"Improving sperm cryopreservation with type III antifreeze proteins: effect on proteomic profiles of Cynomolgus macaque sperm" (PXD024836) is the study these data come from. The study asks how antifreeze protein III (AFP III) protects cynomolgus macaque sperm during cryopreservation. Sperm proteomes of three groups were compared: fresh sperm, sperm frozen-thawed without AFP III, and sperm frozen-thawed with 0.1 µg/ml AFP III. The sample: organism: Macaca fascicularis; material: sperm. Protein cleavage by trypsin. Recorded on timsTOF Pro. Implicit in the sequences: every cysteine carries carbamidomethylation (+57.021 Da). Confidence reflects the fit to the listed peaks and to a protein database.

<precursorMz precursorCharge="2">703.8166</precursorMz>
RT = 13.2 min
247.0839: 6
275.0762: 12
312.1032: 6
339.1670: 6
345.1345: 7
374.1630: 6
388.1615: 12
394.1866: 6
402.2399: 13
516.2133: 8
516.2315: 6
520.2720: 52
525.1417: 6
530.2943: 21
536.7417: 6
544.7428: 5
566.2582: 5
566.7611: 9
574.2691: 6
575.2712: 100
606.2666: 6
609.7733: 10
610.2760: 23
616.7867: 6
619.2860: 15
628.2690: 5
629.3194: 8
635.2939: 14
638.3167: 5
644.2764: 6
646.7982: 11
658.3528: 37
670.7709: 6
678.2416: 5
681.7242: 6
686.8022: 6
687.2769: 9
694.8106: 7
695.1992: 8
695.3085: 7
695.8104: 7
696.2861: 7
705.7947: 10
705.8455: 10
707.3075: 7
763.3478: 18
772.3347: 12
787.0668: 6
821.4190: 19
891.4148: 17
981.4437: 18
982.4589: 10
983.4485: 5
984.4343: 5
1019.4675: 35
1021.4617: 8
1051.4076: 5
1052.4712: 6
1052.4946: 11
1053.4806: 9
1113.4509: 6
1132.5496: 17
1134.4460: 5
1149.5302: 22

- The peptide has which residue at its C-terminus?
  Lysine (K).

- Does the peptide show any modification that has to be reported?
  No, there is none to report.

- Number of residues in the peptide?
  Residues: 11.

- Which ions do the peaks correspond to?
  [(247.08, "a2"), (275.08, "b2"), (388.16, "b3"), (516.21, "b4"), (520.27, "y4"), (635.29, "y5"), (644.28, "b5"), (646.80, "y10 2+"), (694.81, "p-H2O 2+"), (695.31, "p-NH3 2+"), (695.81, "p-NH3 2+ isotope"), (763.35, "y6"), (772.33, "b6"), (891.41, "y7"), (1019.47, "y8"), (1113.45, "b9"), (1132.55, "y9")]

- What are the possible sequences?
  - NCIQQQDPEFK	confident
Probably co-isolated: DGSPACYQQLNR (2+, m/z 704.81): y3 402.24, y5 658.35, y6 821.42, y7 981.44, y9 1149.53